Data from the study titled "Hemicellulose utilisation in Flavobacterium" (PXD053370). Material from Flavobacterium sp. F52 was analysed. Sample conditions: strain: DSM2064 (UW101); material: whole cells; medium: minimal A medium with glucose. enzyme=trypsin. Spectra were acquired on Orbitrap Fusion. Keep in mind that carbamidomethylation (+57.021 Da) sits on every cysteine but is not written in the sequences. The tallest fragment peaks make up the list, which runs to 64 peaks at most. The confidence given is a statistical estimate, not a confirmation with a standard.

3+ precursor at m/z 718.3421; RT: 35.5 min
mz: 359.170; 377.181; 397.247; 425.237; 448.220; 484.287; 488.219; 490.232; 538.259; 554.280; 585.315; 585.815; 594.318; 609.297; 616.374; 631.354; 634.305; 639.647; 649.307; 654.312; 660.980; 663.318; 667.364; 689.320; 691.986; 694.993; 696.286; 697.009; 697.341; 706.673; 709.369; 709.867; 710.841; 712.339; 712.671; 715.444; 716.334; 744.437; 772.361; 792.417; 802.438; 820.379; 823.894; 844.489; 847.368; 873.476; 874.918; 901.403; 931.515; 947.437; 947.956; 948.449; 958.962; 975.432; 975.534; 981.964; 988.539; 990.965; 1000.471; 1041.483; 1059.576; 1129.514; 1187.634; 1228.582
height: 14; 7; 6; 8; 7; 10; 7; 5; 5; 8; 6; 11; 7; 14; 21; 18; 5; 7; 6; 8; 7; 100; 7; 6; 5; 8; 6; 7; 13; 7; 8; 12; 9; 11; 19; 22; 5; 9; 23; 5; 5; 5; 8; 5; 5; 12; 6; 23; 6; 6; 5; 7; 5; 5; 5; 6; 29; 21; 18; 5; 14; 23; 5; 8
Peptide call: ATSFTHAMQM(+15.99)GTEIFHSLK
Confidence: 99%
Modifications: oxidation on M10
Monoisotopic mass: 2152.0081 Da
Mass error: -1.7 ppm
Share of listed intensity explained: 27%
Measured neutral mass: 2152.004 Da
Assigned peaks:
m/z 484.287: y4
m/z 488.219: b9++
m/z 490.232: b5-H2O
m/z 631.354: y5
m/z 660.980: y17+++
m/z 696.286: b13-H2O++
m/z 697.009: precursor-CH4SO+++
m/z 697.341: precursor-CH4SO+++ isotope
m/z 712.339: precursor-H2O+++
m/z 712.671: precursor-NH3+++
m/z 716.334: b7
m/z 744.437: y6
m/z 847.368: b8
m/z 873.476: y7
m/z 947.437: a9
m/z 948.449: a9 isotope
m/z 958.962: y17-CH4SO++
m/z 975.432: b9
m/z 981.964: y17-H2O++
m/z 990.965: y17++
m/z 1041.483: y18++